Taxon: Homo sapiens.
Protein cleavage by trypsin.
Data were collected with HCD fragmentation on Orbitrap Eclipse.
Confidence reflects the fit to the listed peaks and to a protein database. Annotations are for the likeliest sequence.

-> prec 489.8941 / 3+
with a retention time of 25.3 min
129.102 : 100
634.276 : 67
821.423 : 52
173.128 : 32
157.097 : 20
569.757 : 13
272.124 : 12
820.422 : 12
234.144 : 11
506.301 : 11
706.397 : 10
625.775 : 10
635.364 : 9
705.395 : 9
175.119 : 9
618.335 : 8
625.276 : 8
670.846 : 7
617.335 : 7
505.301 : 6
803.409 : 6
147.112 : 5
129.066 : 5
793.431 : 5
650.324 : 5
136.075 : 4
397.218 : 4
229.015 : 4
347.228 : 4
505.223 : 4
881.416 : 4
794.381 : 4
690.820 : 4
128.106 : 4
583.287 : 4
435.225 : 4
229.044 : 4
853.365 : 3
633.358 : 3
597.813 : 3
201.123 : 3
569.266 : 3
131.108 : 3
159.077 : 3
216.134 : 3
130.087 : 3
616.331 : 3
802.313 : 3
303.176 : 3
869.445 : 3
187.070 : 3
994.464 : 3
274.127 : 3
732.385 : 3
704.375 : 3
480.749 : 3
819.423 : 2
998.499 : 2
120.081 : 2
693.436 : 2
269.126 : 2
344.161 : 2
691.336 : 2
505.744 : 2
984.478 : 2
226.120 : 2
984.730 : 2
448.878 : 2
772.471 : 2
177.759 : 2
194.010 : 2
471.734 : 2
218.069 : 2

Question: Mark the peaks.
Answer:
y(1) +R	175.119
y(2) +Q	303.176
y(6)	853.365
y(8)++ +ER	569.757
y(9)++ +E	634.276
y(10)++ +I	690.820
b(2) +SI	201.123
y(9)-H2O++	625.276
a(2)	173.128
imm Y	136.075
y(9)-H2O++ isotope	625.775

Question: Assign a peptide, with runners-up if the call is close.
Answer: SIEEREEEYQR (confident, 99%)

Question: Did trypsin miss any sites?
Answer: Uncut after R5; total 1.

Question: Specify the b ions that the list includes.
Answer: b2.

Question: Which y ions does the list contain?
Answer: y1, y2, y6, y8, y9 and y10.

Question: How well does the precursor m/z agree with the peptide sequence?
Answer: The m/z should be 489.8952 in theory, so the error is -2.2 ppm.